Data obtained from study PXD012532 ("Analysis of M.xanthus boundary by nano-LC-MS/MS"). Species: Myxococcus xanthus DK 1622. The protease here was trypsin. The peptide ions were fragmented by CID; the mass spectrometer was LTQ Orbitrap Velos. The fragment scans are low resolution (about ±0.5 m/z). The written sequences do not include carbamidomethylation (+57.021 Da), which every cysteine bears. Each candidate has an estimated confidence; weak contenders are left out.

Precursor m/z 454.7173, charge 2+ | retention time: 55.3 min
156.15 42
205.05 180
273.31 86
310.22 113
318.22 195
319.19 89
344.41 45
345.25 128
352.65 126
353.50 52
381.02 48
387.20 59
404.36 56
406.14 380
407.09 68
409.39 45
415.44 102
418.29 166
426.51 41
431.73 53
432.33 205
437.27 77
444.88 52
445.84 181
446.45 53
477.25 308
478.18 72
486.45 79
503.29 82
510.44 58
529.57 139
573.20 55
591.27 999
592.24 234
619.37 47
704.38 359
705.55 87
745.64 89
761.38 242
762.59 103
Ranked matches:
#1 FGINASYH 0.99
Calculated mass: 907.4188 Da | Share of listed intensity explained: 70% | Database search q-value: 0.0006 | Source protein: Outer membrane protein beta-barrel domain-containing protein (MXAN_7317, Q1CVZ3) | Residues: 114-121 | Taxon: Myxococcus xanthus | Precursor neutral mass: 907.420 Da
Peak identities:
156.15 42 y1
205.05 180 b2
273.31 86 ?
310.22 113 ?
318.22 195 b3
319.19 89 y2
344.41 45 ?
345.25 128 ?
352.65 126 y6++
353.50 52 ?
381.02 48 ?
387.20 59 ?
404.36 56 a4
406.14 380 y3
407.09 68 y3 iso1
409.39 45 ?
415.44 102 ?
418.29 166 ?
426.51 41 ?
431.73 53 ?
432.33 205 b4
437.27 77 ?
444.88 52 ?
445.84 181 prec-H2O++
446.45 53 ?
477.25 308 y4
478.18 72 y4 iso1
486.45 79 ?
503.29 82 b5
510.44 58 ?
529.57 139 ?
573.20 55 ?
591.27 999 y5
592.24 234 y5 iso1
619.37 47 ?
704.38 359 y6
705.55 87 y6 iso1
745.64 89 ?
761.38 242 y7
762.59 103 ?